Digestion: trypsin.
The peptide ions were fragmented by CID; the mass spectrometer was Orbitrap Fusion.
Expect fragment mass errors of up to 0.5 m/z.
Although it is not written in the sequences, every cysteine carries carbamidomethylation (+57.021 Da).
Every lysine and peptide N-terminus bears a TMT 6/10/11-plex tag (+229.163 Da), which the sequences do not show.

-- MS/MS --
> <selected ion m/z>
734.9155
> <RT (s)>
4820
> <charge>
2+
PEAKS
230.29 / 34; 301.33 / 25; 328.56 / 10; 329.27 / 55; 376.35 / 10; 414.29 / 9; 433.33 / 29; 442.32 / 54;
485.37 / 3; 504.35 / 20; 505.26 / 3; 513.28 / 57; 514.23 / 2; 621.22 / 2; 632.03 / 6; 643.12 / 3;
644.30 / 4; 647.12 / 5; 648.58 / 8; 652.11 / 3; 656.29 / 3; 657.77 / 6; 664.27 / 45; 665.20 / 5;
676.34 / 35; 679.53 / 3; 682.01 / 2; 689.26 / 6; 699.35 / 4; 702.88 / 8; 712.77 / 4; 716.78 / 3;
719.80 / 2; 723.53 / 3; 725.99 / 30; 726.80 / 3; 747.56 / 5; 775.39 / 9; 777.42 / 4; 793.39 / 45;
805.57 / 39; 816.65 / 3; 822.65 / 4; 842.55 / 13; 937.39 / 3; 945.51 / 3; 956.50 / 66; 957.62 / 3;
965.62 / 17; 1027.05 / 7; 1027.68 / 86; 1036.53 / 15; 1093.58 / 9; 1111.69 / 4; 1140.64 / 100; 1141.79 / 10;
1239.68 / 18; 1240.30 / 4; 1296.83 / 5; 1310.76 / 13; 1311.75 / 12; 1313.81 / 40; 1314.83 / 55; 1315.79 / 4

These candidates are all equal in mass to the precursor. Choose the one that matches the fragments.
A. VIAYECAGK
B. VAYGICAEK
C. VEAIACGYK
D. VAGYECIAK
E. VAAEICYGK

A
Match counts for b and y ions: 16 for A, 5 for B, 5 for C, 4 for D and 6 for E.

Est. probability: 99%
Peaks accounted for: y1 at 376.35; y2 at 433.33; y3 at 504.35; y4 at 664.27; y5 at 793.39; y6 at 956.50; y7 at 1027.68; y8 at 1140.64; b1 at 329.27; b2 at 442.32; b3 at 513.28; b4 at 676.34; b5 at 805.57; b6 at 965.62; b7 at 1036.53; b8 at 1093.58; y5-H2O at 775.39; a1 at 301.33; a2 at 414.29; a3 at 485.37; a5 at 777.42; parent-H2O++ at 725.99; y3 isotope at 505.26; y4 isotope at 665.20; y6 isotope at 957.62; y8 isotope at 1141.79